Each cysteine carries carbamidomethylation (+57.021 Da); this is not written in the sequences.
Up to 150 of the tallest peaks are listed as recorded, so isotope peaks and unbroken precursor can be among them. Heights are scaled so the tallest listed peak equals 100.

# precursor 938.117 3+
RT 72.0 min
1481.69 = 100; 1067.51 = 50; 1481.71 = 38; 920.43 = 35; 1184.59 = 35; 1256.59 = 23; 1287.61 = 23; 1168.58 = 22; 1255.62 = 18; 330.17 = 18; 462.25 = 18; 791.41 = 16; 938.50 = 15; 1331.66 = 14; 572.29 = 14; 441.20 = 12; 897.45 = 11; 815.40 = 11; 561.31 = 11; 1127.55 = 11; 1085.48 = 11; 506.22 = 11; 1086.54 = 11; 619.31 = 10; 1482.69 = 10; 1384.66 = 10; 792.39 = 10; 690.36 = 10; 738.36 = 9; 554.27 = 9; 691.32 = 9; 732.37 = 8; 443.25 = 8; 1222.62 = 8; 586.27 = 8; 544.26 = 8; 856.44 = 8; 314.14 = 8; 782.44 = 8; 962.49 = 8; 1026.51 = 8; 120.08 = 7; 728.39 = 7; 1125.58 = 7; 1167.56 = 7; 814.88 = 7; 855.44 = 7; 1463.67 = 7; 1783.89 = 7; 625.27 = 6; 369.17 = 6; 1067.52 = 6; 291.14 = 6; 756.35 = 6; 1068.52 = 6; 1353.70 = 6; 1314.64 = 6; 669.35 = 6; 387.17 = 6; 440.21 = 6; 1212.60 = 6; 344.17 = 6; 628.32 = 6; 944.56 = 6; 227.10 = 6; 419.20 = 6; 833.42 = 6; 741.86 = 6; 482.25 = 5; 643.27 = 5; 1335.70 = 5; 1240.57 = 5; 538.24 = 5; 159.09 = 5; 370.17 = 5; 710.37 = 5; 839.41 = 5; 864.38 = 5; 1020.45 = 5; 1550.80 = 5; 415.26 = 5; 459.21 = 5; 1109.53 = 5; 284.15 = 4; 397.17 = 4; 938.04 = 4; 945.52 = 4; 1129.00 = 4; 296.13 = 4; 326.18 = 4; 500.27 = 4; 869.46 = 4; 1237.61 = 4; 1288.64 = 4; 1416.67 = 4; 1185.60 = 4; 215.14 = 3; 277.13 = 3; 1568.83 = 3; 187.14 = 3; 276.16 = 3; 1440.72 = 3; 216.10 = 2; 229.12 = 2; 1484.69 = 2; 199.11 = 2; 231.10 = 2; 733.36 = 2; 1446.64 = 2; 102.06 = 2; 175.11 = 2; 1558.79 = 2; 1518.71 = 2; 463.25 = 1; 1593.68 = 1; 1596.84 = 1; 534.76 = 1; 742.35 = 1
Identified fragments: imm F (120.08), int PE (227.10), int EV (229.12), int TE (231.10), y2 (276.16), int PES (314.14), int VTE (330.17), b3 (387.17), int LVTE (443.25), y3 (462.25), y3 isotope (463.25), y4 (561.31), b5 (586.27), y10-H2O(2+) (619.31), b6-H2O (625.27), y5 (690.36), b7-H2O (738.36), b7 (756.35), y6 (791.41), y13(2+) (814.88), b8 (855.44), y7 (920.43), y8 (1067.51), y8 isotope (1068.52), b11-NH3 (1167.56), y9 (1168.58), b11 (1184.59), b11 isotope (1185.60), b12-NH3 (1314.64), b12 (1331.66), y11 (1384.66), y12-H2O (1463.67), y12 (1481.69), y12 isotope (1482.69)
Match: EAWAQGLVTEVFPESTFETEVWTR
Confidence in the match: confident
Modifications: none | Elemental formula: C129H186N30O41 | Theoretical neutral mass: 2811.3392 Da | Bond coverage: 15 of 23 | Measured neutral mass: 2811.329 Da

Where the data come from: Protease: trypsin.